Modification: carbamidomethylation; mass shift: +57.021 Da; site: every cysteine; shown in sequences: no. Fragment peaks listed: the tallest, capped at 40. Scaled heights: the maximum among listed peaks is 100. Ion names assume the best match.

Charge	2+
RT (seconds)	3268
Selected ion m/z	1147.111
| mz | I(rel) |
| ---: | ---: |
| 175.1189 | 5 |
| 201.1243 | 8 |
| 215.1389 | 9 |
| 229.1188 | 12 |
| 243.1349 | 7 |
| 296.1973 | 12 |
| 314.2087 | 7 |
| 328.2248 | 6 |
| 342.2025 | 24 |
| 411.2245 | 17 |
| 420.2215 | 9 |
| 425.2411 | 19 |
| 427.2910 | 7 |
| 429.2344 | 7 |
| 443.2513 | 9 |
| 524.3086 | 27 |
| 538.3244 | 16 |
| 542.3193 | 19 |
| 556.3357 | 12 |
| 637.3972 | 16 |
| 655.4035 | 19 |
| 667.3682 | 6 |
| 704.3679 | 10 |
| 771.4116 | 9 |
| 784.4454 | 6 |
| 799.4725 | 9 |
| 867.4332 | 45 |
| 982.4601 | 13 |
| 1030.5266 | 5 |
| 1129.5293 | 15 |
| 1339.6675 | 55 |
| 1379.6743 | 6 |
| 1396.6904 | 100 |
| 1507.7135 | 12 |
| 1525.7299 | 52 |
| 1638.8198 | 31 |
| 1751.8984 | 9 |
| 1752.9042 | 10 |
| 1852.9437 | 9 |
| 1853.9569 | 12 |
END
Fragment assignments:
m/z 175.1189: y1+ +R
m/z 420.2215: y4+ +SGT
m/z 704.3679: y7+ +GNI
m/z 867.4332: y8+ +Y
m/z 982.4601: y9+ +D
m/z 1129.5293: y10+ +F
m/z 1339.6675: y12+ +PI
m/z 1396.6904: y13+ +G
m/z 1525.7299: y14+ +E
m/z 1638.8198: y15+ +L
m/z 1751.8984: y16+ +L
m/z 1852.9437: y17+ +T
m/z 229.1188: b2+ +ID
m/z 342.2025: b3+ +I
m/z 542.3193: b5+ +VT
m/z 655.4035: b6+ +L
m/z 1507.7135: y14-H2O+
m/z 524.3086: b5-H2O+
m/z 637.3972: b6-H2O+
m/z 201.1243: a2+
m/z 314.2087: a3+
m/z 215.1389: int. TL
m/z 243.1349: int. LE
m/z 328.2248: int. TLL
m/z 427.2910: int. IVTL
m/z 429.2344: int. DIVT
m/z 1752.9042: y16+ 13C
m/z 1853.9569: y17+ 13C
Putative peptide: IDIVTLLEGPIFDYGNISGTR, 0.99
Formula: C104H165N25O33
Bond coverage: 14 of 20
Observed mass: 2292.207 Da

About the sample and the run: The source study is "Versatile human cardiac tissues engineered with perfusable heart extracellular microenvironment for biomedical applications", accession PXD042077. The sample is from Sus scrofa domesticus. Sample conditions: material: decellularized heart extracellular matrix hydrogel. The protein sample was treated with trypsin for digestion. The mass spectrometer used was Q Exactive HF, with HCD as the fragmentation method.